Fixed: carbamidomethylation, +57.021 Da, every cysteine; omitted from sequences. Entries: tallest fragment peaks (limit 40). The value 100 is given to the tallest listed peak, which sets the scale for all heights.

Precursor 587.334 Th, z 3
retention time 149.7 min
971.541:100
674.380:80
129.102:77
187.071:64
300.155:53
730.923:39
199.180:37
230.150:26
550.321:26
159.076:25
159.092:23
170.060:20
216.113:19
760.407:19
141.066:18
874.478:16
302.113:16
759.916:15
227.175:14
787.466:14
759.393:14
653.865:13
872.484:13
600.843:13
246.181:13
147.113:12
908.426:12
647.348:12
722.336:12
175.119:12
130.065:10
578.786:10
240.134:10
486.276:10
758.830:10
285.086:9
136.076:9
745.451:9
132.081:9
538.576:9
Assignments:
971.541: y9
674.380: y12^2
129.102: y1-H2O
187.071: b2
300.155: b3
730.923: y13^2
199.180: int LI-CO
230.150: int TK
550.321: y10^2
159.076: a2
227.175: int LI
787.466: y14^2
600.843: y11^2
246.181: y2
147.113: y1
486.276: y9^2
745.451: y7
Best candidate: GELIFTKPETGELVVK
How sure: confident
Alternative assignments: none found
Chemical formula: C81H134N18O25 | Calculated mass: 1758.9768 Da | Backbone bonds with an ion: 9 of 15 | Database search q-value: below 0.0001 | Measured neutral mass: 1758.980 Da | Stretches of unproven order: G1-E2, P8-E9, T10-V14

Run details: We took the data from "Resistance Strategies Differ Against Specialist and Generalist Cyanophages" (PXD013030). The sample: organism: Synechococcus; treatment: cyanophage infection. The protease used was trypsin. The instrument in this experiment was Q Exactive; ions were fragmented by HCD.